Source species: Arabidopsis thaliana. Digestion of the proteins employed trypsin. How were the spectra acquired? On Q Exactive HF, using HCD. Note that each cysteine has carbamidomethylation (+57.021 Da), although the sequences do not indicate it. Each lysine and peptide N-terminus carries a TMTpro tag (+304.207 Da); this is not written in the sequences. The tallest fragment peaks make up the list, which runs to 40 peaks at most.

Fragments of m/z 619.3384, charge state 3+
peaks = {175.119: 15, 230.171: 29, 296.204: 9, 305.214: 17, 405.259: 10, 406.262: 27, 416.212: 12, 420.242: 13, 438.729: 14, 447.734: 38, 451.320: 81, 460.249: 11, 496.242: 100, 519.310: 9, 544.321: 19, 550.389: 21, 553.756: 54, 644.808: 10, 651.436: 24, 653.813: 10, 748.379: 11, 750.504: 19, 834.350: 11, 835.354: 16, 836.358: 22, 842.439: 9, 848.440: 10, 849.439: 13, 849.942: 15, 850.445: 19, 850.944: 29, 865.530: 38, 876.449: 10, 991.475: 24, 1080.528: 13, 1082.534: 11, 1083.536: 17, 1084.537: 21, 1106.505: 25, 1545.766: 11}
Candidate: RDNGEN(+0.98)DVTVK
Match confidence: very high, 98%
Elemental formula: C65[13C]14H132N18[15N]4O28
Error: +0.1 ppm
Share of listed intensity explained: 52%
Cleavages seen: 6 of 10
Protein's organism: Arabidopsis thaliana
Precursor neutral mass: 1854.993 Da
Stretches of unproven order: R1-E5
Assigned peaks: 305.214 is cleaved tag, 438.729 is b5++, 451.320 is y1, 496.242 is b6++, 550.389 is y2, 553.756 is b7++, 644.808 is b9-H2O++, 651.436 is y3, 653.813 is b9++, 750.504 is y4, 865.530 is y5, 876.449 is b5, 991.475 is b6, 1106.505 is b7